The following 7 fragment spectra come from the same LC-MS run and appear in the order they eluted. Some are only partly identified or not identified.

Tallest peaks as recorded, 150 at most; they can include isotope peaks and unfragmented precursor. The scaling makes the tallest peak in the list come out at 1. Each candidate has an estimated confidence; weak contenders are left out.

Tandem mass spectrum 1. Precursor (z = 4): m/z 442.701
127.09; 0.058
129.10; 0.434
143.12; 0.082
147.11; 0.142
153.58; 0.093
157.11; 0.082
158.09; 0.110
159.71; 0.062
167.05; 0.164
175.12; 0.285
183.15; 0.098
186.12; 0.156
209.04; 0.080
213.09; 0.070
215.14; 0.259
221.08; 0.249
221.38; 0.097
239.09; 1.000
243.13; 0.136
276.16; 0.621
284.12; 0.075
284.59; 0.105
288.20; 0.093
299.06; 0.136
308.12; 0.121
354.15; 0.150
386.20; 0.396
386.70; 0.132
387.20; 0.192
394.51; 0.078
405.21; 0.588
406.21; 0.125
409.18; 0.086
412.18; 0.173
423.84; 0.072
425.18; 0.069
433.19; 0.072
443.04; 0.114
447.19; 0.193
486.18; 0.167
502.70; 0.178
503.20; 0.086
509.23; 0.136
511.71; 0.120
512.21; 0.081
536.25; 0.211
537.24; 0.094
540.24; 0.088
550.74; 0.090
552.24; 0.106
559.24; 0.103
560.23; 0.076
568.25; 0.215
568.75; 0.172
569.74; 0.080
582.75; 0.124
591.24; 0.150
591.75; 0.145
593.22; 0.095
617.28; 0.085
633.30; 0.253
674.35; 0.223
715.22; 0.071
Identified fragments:
| m/z | ion |
|---|---|
| 175.12 | y(1) |
| 276.16 | y(2) |
| 405.21 | y(3) |
| 536.25 | y(4) |
| 633.30 | y(5) |
| 509.23 | y(14) 3+ |
| 552.24 | y(15) 3+ |
| 243.13 | b(2) |
| 568.25 | b(11) 2+ |
| 157.11 | y(1)-H2O |
| 158.09 | y(1)-NH3 |
| 387.20 | y(3)-H2O |
| 537.24 | y(10)-NH3 2+ |
| 559.24 | b(11)-H2O 2+ |
| 215.14 | a(2) |
| 284.12 | internal-GEP |
| 406.21 | y(3) iso1 |
| 568.75 | b(11) 2+ iso1 |
Best match: IEGKDPLTGGEPMETR, carrying a calcium ion in place of two protons (+37.947 Da) at an undetermined site
Assignment confidence: 0.40
Precursor neutral mass: 1766.775 Da

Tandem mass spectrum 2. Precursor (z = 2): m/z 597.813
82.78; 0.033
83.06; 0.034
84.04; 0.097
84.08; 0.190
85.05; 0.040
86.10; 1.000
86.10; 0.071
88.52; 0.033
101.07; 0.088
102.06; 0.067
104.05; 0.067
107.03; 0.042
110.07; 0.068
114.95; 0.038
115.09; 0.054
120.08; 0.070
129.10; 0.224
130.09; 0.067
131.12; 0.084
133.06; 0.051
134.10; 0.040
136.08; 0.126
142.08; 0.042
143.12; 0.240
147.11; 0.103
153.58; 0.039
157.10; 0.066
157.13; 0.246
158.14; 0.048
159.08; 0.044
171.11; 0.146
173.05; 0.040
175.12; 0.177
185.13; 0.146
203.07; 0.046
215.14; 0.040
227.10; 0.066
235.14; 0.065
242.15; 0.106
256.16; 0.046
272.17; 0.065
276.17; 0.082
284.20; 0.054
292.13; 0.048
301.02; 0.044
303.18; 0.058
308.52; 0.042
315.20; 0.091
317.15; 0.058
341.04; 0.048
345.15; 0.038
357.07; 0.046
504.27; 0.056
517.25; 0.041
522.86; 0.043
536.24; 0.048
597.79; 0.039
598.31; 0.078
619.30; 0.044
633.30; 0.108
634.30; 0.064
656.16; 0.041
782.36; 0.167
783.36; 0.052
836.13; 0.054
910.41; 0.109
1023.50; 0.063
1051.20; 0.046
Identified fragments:
| m/z | ion |
|---|---|
| 175.12 | y(1) |
| 504.27 | y(4) |
| 619.30 | y(5) |
| 782.36 | y(6) |
| 910.41 | y(7) |
| 1023.50 | y(8) |
| 171.11 | b(2) |
| 284.20 | b(3) |
| 143.12 | a(2) |
| 84.04 | imm E-H2O |
| 86.10 | imm L/I |
| 101.07 | imm Q |
| 102.06 | imm E |
| 136.08 | imm Y |
| 783.36 | y(6) iso1 |
Best match: AVLQYDETVR at M+1
Assignment confidence: 0.99
Calculated monoisotopic mass: 1192.6088 Da
Bonds covered: 6 of 9
Precursor neutral mass: 1193.611 Da (M+1 peak)

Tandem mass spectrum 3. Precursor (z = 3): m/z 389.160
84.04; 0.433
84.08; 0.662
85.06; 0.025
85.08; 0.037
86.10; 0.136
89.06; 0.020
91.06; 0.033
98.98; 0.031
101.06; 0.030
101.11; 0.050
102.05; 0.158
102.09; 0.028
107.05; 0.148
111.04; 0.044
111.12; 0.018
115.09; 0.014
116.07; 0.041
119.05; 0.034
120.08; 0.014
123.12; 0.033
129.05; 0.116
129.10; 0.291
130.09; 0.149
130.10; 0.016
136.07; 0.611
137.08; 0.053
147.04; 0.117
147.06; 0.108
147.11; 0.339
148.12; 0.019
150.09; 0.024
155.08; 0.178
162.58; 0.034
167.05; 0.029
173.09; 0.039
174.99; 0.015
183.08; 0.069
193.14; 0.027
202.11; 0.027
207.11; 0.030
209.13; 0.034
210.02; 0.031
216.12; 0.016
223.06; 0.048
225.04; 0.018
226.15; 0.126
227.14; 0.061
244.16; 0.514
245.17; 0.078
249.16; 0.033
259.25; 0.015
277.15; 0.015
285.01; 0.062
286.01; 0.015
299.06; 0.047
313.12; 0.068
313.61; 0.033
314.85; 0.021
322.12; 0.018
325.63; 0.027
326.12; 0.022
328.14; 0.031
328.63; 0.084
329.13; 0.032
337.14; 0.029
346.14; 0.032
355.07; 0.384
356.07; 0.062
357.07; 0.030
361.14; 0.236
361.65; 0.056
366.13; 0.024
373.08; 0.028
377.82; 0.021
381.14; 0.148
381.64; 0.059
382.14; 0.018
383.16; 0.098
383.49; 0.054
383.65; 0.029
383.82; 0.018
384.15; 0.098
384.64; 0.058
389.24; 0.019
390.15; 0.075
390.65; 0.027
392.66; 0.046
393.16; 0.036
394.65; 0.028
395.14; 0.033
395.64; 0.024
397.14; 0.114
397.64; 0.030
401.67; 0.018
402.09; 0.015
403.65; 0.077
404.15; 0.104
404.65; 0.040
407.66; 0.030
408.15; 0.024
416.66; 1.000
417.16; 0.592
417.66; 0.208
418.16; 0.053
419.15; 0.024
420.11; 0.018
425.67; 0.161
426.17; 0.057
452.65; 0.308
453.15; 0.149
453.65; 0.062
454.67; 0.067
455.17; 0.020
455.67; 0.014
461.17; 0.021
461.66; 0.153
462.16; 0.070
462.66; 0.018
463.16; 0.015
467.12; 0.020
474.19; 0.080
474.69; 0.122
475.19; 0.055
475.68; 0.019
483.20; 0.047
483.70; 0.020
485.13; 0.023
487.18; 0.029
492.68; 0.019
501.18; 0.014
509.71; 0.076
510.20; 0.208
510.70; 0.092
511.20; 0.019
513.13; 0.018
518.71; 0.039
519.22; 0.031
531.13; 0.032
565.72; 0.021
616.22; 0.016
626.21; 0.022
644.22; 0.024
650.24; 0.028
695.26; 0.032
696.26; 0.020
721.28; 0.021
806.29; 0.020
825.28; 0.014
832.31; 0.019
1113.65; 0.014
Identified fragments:
| m/z | ion |
|---|---|
| 147.11 | y(1) |
| 244.16 | y(2) |
| 401.67 | y(6) 2+ |
| 483.20 | y(7) 2+ |
| 518.71 | y(8) 2+ |
| 346.14 | y(8) 3+ |
| 531.13 | b(4) |
| 644.22 | b(5) |
| 129.10 | y(1)-H2O |
| 130.09 | y(1)-NH3 |
| 226.15 | y(2)-H2O |
| 227.14 | y(2)-NH3 |
| 392.66 | y(6)-H2O 2+ |
| 393.16 | y(6)-NH3 2+ |
| 474.19 | y(7)-H2O 2+ |
| 474.69 | y(7)-NH3 2+ |
| 509.71 | y(8)-H2O 2+ |
| 510.20 | y(8)-NH3 2+ |
| 183.08 | b(2)-H2O |
| 513.13 | b(4)-H2O |
| 626.21 | b(5)-H2O |
| 102.05 | a(1) |
| 173.09 | a(2) |
| 616.22 | a(5) |
| 383.16 | prec-H2O 3+ |
| 402.09 | internal-AYE(ca) |
| 84.04 | imm E-H2O |
| 84.08 | imm K-NH3 |
| 86.10 | imm L/I |
| 101.11 | imm K |
| 136.07 | imm Y |
| 85.08 | imm K-NH3 iso1 |
| 130.10 | y(1)-H2O iso1 |
| 137.08 | imm Y iso1 |
| 148.12 | y(1) iso1 |
| 245.17 | y(2) iso1 |
| 383.49 | prec-H2O 3+ iso1 |
| 383.82 | prec-H2O 3+ iso2 |
| 475.19 | y(7)-NH3 2+ iso1 |
| 483.70 | y(7) 2+ iso1 |
| 510.70 | y(8)-NH3 2+ iso1 |
| 511.20 | y(8)-NH3 2+ iso2 |
| 519.22 | y(8) 2+ iso1 |
Best match: EAYELYDPK with a calcium ion in place of two protons (+37.947 Da) (unlocalised)
Assignment confidence: 0.90
Precursor neutral mass: 1164.458 Da

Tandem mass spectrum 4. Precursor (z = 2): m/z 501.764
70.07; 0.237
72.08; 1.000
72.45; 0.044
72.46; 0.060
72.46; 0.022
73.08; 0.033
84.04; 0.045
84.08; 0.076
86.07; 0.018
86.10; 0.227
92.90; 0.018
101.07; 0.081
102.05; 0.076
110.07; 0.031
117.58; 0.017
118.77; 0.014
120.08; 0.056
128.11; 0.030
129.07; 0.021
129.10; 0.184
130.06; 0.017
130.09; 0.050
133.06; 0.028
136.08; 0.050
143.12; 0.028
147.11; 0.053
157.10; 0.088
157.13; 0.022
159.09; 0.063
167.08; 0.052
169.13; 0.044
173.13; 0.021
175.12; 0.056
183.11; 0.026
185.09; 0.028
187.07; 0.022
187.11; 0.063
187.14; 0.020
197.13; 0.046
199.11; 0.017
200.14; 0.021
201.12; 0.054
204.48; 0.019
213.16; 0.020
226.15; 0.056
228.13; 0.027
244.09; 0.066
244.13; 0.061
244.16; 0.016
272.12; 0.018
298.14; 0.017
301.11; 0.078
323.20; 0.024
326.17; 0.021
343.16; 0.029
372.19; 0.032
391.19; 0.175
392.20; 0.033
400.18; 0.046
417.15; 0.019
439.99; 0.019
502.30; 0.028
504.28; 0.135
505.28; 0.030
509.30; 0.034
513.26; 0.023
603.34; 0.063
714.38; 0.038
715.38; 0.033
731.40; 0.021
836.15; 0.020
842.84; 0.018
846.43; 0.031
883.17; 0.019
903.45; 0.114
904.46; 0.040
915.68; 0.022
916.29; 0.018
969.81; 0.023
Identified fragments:
| m/z | ion |
|---|---|
| 147.11 | y(1) |
| 244.13 | y(2) |
| 391.19 | y(3) |
| 504.28 | y(4) |
| 603.34 | y(5) |
| 731.40 | y(6) |
| 846.43 | y(7) |
| 903.45 | y(8) |
| 157.10 | b(2) |
| 272.12 | b(3) |
| 400.18 | b(4) |
| 130.09 | y(1)-NH3 |
| 714.38 | y(6)-NH3 |
| 129.10 | a(2) |
| 372.19 | a(4) |
| 200.14 | internal-QV-CO |
| 213.16 | internal-VL |
| 228.13 | internal-QV |
| 244.09 | internal-DQ |
| 301.11 | internal-GDQ |
| 343.16 | internal-DQV |
| 72.08 | imm V |
| 84.04 | imm Q-NH3 |
| 84.08 | imm K-NH3 |
| 86.10 | imm L/I |
| 101.07 | imm Q |
| 120.08 | imm F |
| 392.20 | y(3) iso1 |
| 505.28 | y(4) iso1 |
| 715.38 | y(6)-NH3 iso1 |
| 904.46 | y(8) iso1 |
Best match: VGDQVLFD(-h2o)K
Assignment confidence: 0.90
Calculated monoisotopic mass: 1001.5182 Da
Bonds covered: 8 of 8
Precursor neutral mass: 1001.513 Da

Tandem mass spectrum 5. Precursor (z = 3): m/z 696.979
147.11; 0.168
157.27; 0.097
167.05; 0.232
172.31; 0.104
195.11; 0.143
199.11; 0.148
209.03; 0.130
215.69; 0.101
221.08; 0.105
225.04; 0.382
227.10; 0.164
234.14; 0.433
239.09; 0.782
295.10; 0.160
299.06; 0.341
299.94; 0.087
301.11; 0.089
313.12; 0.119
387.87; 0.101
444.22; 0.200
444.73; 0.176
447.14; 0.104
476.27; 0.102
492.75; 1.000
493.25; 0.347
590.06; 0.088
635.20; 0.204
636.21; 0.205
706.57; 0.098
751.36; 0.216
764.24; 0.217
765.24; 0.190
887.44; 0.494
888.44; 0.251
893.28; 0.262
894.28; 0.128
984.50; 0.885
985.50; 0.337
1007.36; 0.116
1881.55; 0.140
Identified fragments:
| m/z | ion |
|---|---|
| 147.11 | y(1) |
| 234.14 | y(2) |
| 476.27 | y(4) |
| 887.44 | y(8) |
| 444.22 | y(8) 2+ |
| 984.50 | y(9) |
| 492.75 | y(9) 2+ |
| 635.20 | b(6) |
| 764.24 | b(7) |
| 893.28 | b(8) |
| 195.11 | internal-PP |
| 199.11 | internal-PE-CO |
| 227.10 | internal-PE |
| 444.73 | y(8) 2+ iso1 |
| 493.25 | y(9) 2+ iso1 |
| 888.44 | y(8) iso1 |
| 894.28 | b(8) iso1 |
| 985.50 | y(9) iso1 |
Best match: AGPELNEEIVPPEANLESK + an iron(III) ion in place of three protons (+52.911 Da) (site open)
Assignment confidence: 0.40
Precursor neutral mass: 2087.915 Da

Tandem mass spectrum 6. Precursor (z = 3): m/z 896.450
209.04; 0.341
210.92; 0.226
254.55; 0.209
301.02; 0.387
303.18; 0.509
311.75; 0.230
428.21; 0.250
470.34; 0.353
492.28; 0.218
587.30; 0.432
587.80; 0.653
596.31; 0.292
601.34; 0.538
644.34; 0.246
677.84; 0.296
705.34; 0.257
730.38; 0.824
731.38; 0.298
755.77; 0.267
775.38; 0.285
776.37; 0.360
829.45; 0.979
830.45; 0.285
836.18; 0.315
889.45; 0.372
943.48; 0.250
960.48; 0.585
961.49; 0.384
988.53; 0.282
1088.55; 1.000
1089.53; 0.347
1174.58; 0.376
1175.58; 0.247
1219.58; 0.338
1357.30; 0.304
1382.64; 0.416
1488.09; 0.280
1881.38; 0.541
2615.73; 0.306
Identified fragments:
| m/z | ion |
|---|---|
| 303.18 | y(2) |
| 601.34 | y(5) |
| 730.38 | y(6) |
| 829.45 | y(7) |
| 960.48 | y(8) |
| 1088.55 | y(9) |
| 1219.58 | y(10) |
| 1382.64 | y(11) |
| 596.31 | b(12) 2+ |
| 705.34 | b(7)-NH3 |
| 775.38 | b(8)-H2O |
| 776.37 | b(8)-NH3 |
| 889.45 | b(9)-NH3 |
| 1174.58 | b(12)-NH3 |
| 587.30 | b(12)-H2O 2+ |
| 587.80 | b(12)-NH3 2+ |
| 644.34 | b(13)-NH3 2+ |
| 428.21 | internal-VEQA |
| 731.38 | y(6) iso1 |
| 961.49 | y(8) iso1 |
| 1175.58 | b(12)-NH3 iso1 |
Best match: QQSGHIAAIGLDLYMQMVEQAVQR at M+1
Assignment confidence: 0.90
Calculated monoisotopic mass: 2685.3367 Da
Bonds covered: 9 of 23
Precursor neutral mass: 2686.328 Da (M+1 peak)

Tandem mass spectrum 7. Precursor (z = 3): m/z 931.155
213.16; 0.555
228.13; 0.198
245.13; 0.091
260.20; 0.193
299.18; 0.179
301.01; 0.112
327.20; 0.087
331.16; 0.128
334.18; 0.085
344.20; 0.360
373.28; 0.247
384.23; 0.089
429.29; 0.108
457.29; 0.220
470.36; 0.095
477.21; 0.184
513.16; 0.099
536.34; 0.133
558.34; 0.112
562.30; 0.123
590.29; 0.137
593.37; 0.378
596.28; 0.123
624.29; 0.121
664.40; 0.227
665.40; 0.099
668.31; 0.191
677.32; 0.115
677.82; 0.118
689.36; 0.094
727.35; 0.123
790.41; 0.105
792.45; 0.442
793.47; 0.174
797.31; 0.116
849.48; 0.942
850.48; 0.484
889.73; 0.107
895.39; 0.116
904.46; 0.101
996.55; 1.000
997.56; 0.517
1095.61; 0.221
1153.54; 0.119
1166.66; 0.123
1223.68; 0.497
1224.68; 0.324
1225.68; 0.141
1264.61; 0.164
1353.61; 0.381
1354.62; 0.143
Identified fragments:
| m/z | ion |
|---|---|
| 260.20 | y(2) |
| 373.28 | y(3) |
| 536.34 | y(4) |
| 593.37 | y(5) |
| 664.40 | y(6) |
| 792.45 | y(8) |
| 849.48 | y(9) |
| 996.55 | y(10) |
| 1095.61 | y(11) |
| 1166.66 | y(12) |
| 1223.68 | y(13) |
| 213.16 | b(2) |
| 228.13 | internal-VGA |
| 327.20 | internal-AVVG |
| 334.18 | internal-GYL |
| 665.40 | y(6) iso1 |
| 850.48 | y(9) iso1 |
| 997.56 | y(10) iso1 |
| 1224.68 | y(13) iso1 |
| 1225.68 | y(13) iso2 |
Best match: VLM(ox)LTSYTDEEAVVGAVFGGAAGYLLK at M+1
Assignment confidence: 0.90
Calculated monoisotopic mass: 2789.4197 Da
Bonds covered: 12 of 26
Precursor neutral mass: 2790.443 Da (M+1 peak)

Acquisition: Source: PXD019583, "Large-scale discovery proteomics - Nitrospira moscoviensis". Sample organism: Nitrospira moscoviensis. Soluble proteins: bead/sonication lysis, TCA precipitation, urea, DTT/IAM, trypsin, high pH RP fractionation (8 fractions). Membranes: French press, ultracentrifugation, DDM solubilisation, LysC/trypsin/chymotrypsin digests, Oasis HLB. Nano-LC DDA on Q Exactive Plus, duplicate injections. Sample conditions: run type: fraction series; strain: M-1; genome: NZ_CP011801.1; material: cells; medium: NOB mineral salts medium with nitrite; setting: membrane bioreactor, steady state; extract: soluble protein fraction, high pH reversed-phase fractionated; fraction: high pH fraction 2. Protease for the digest: trypsin.